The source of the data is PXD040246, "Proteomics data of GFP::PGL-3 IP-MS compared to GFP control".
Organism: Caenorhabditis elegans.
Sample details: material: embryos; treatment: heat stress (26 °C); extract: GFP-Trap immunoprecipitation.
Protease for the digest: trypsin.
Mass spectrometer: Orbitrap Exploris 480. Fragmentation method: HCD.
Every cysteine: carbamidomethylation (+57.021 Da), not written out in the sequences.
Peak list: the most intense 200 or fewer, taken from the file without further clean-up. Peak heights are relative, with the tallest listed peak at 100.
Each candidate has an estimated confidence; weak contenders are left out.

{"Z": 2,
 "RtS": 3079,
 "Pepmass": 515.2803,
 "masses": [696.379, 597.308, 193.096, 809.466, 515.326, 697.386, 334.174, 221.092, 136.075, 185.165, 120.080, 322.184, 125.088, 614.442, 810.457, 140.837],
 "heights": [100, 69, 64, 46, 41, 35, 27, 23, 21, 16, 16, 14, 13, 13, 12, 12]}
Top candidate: GYIVQFFR
Est. probability: 0.99
Modifications: none
Chemical formula: C51H72N12O11
Precursor error: +1.6 ppm
Explained intensity: 79%
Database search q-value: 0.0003
Protein: GCS light chain (gclm-1, A9CZN9)
Position in protein: 280-287
Organism: Caenorhabditis elegans
Precursor neutral mass: 1028.546 Da
Order not fixed by the main ion series: G1-Y2, Q5-F6, F7-R8
Fragment assignments:
mz,ion
120.080,immonium F
136.075,immonium Y
193.096,a2
221.092,b2
322.184,y2
334.174,b3
597.308,y4
696.379,y5
697.386,y5 13C
809.466,y6